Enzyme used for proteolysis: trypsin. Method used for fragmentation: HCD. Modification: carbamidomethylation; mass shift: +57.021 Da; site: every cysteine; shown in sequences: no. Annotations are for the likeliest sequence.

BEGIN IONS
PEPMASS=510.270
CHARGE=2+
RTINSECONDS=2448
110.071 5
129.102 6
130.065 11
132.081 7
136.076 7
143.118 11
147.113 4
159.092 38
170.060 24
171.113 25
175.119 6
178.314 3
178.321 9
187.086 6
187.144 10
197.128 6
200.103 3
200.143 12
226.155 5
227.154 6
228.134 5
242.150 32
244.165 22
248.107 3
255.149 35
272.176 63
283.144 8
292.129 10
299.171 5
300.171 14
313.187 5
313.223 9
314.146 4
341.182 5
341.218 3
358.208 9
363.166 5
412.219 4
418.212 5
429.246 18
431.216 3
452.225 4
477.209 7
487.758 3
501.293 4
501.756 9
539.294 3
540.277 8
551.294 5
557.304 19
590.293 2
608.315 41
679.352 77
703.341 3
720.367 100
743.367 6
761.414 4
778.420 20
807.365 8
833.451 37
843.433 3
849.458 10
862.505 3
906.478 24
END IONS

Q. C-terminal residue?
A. That is lysine (K).

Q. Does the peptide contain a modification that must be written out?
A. Modifications to report: none.

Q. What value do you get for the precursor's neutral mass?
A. The m/z less the proton mass (1.00728), all multiplied by 2, is 1018.525 Da.

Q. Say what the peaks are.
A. y6 (720.367) | a2 (272.176) | imm(W) (159.092) | y7 (833.451) | y2 (244.165) | y5 (557.304) | y4 (429.246) | b2 (300.171) | int. YQ (292.129) | y3 (358.208) | p-NH3++ (501.756) | y5-NH3 (540.277) | int. YQAN (477.209) | imm(Y) (136.076) | y1-H2O (129.102) | y2-H2O (226.155) | y3-NH3 (341.182) | int. YQA (363.166) | y4-NH3 (412.219) | y1 (147.113) | int. QAN (314.146) | int. QA (200.103) | y6-NH3 (703.341)

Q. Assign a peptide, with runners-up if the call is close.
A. WLYQANPK
Posterior probability: 99%
Runners-up: none found
Likely also present: LGAVAGVNYR [z=2] - b2 (171.113) | y1 (175.119) | b3 (242.150) | b4 (341.218) | y3 (452.225) | y4 (551.294) | y5 (608.315) | y6 (679.352) | y7 (778.420) | y8 (849.458) | y9 (906.478)